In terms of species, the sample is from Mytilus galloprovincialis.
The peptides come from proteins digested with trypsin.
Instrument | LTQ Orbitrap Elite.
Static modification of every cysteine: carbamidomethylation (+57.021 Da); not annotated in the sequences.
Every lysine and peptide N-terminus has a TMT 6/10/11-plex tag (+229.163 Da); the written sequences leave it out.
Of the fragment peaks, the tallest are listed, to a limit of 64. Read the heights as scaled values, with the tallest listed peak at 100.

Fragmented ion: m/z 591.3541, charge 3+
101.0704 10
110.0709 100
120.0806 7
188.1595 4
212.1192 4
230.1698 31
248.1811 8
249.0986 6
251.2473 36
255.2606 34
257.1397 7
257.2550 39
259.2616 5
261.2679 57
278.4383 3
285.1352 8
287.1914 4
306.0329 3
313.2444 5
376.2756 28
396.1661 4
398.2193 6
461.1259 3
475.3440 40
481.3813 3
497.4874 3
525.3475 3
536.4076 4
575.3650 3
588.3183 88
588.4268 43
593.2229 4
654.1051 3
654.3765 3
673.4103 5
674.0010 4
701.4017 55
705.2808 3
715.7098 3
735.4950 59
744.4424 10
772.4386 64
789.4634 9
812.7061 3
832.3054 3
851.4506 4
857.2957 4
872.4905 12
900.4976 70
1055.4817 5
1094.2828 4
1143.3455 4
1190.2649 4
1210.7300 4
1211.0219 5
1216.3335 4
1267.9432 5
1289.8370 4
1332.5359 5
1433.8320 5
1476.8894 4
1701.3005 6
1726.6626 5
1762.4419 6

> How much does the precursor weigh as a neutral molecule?
It is 1771.040 Da, since (m/z − 1.00728) × 3 gives that value.

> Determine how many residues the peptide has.
The peptide has 12 residues.

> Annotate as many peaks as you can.
101.0704 -> imm Q, 110.0709 -> imm H, 120.0806 -> imm F, 230.1698 -> tag ion, 257.1397 -> int HF-CO, 285.1352 -> int HF, 287.1914 -> b1+, 376.2756 -> y1+, 398.2193 -> int HFL, 475.3440 -> y2+, 588.3183 -> b4+, 588.4268 -> y3+, 673.4103 -> a5+, 701.4017 -> b5+, 735.4950 -> y4+, 744.4424 -> a6+, 772.4386 -> b6+, 900.4976 -> b7+

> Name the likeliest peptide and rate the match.
#1 GVSDLAQHFLVK: 99%

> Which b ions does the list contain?
b1, b4, b5, b6 and b7.